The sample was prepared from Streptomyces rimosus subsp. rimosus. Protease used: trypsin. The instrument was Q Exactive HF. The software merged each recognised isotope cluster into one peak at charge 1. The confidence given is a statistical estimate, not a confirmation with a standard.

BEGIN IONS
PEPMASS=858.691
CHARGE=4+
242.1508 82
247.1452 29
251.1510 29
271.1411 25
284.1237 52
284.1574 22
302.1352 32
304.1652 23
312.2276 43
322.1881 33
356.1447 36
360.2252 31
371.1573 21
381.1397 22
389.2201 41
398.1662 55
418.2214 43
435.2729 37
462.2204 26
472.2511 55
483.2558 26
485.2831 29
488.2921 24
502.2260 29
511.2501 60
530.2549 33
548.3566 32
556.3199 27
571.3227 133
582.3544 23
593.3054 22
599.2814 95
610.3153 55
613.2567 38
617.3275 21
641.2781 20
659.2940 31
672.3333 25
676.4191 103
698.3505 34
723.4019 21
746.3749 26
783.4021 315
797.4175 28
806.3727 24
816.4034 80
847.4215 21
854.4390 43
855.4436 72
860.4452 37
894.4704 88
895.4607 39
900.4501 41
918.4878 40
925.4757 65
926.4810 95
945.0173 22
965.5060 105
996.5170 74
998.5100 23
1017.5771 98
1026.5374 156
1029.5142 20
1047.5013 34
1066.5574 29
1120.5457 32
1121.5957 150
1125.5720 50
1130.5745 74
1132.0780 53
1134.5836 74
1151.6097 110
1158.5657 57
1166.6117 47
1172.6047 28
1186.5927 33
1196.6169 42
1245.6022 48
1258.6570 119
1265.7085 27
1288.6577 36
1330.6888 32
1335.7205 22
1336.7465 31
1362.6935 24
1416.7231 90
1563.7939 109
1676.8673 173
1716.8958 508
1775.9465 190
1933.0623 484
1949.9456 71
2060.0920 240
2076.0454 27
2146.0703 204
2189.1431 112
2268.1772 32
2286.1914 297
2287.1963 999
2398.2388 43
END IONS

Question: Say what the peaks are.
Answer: 462.2204 y4; 599.2814 y5 +H; 698.3505 y6 +V; 797.4175 y7 +V; 894.4704 y8 +P; 965.5060 y9 +A; 483.2558 y9(2+); 1121.5957 y11 +GV; 1258.6570 y12 +H; 1416.7231 y14 +SA; 1563.7939 y15 +F; 1676.8673 y16 +I; 1775.9465 y17 +V; 945.0173 y18(2+) +I; 2060.0920 y20 +GN; 2189.1431 y21 +E; 2286.1914 y22 +P; 1125.5720 y32(3+); 242.1508 b3 +GAI; 389.2201 b4 +F; 488.2921 b5 +V; 617.3275 b6 +E; 746.3749 b7 +E; 847.4215 b8 +T; 1047.5013 b10 +AE; 2268.1772 y22-18; 1134.5836 y22-18(2+); 900.4501 b9-18; 854.4390 prec-17(4+); 284.1237 int PEG; 302.1352 int ETA; 398.1662 int PEGN; 511.2501 int PEGNI

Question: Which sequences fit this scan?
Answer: GAIFVEETAEVPEGNIVIFSAHGVAPVVHDEAK, 99%

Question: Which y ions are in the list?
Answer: y4, y5, y6, y7, y8, y9, y11, y12, y14, y15, y16, y17, y18, y20, y21, y22 and y32.

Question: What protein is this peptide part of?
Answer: 4-hydroxy-3-methylbut-2-enyl diphosphate reductase (ispH2, A0ABY3YZ21), residues 80 to 112.